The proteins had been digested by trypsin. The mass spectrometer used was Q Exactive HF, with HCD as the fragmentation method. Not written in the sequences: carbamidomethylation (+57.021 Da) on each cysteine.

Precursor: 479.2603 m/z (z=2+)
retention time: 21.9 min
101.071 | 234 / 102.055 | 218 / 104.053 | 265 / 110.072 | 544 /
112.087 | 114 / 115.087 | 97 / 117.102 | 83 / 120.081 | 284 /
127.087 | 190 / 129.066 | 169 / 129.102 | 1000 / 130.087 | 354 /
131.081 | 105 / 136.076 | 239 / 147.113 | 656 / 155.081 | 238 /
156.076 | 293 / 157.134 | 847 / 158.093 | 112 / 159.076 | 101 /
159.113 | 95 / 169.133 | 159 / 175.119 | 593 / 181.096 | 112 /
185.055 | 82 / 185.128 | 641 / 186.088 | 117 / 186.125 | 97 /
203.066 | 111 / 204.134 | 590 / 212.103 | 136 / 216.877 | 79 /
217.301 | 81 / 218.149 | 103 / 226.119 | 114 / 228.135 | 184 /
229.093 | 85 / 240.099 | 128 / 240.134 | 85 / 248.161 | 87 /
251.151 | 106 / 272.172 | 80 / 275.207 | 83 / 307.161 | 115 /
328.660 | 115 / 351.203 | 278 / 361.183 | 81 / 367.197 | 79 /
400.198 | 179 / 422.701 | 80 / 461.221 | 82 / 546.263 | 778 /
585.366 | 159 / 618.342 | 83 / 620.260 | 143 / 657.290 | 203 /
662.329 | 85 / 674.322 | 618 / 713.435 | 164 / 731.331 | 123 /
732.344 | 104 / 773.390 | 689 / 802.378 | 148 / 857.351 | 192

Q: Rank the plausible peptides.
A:
1. AIVQGQGER - 0.99

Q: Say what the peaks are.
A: y1 = 175.119 | y3 = 361.183 | y5 = 546.263 | y6 = 674.322 | y7 = 773.390 | b2 = 185.128 | y1-NH3 = 158.093 | y6-NH3 = 657.290 | y6-H2O++ = 328.660 | a2 = 157.134 | Q immonium = 101.071 | E immonium = 102.055 | R-NH3 immonium = 112.087